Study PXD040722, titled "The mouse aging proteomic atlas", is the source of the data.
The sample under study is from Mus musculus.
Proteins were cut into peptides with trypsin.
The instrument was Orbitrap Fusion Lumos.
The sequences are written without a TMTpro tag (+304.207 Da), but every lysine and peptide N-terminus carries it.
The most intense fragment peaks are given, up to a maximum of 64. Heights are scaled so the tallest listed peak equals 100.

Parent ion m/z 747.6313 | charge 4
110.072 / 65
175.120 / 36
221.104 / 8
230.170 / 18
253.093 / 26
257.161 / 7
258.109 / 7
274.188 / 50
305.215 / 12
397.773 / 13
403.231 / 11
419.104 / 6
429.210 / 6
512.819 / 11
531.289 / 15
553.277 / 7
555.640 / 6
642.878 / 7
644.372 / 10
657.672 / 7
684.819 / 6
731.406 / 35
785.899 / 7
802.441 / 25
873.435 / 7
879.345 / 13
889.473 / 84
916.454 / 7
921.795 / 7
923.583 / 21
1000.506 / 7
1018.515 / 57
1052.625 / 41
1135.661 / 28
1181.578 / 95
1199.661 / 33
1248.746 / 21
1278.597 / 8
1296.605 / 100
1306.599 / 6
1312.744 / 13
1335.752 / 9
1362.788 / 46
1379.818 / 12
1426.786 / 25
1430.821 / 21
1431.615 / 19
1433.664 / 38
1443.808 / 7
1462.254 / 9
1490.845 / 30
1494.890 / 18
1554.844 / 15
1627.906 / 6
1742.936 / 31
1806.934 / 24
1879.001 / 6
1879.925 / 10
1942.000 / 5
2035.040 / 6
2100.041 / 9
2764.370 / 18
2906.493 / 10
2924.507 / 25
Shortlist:
1. GKEEM[+15.9949]LNQHDYESASLQEVR, 99%
Modifications: oxidation on M5
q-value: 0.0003
Measured neutral mass: 2986.496 Da
Residues the ladder does not order: G1-K2
Marked peaks: 110.072 immonium H, 175.120 y1, 253.093 int(HD), 257.161 y2-NH3, 258.109 int(QE), 274.188 y2, 305.215 intact tag, 397.773 b2++, 403.231 y3, 531.289 y4, 644.372 y5, 731.406 y6, 802.441 y7, 889.473 y8, 923.583 b3, 1000.506 y9-H2O, 1018.515 y9, 1052.625 b4, 1135.661 b5-CH4SO, 1181.578 y10, 1199.661 b5, 1248.746 b6-CH4SO, 1278.597 y11-H2O, 1296.605 y11, 1312.744 b6, 1362.788 b7-CH4SO, 1426.786 b7, 1433.664 y12, 1490.845 b8-CH4SO, 1554.844 b8, 1627.906 b9-CH4SO, 1742.936 b10-CH4SO, 1806.934 b10, 2035.040 b12-CH4SO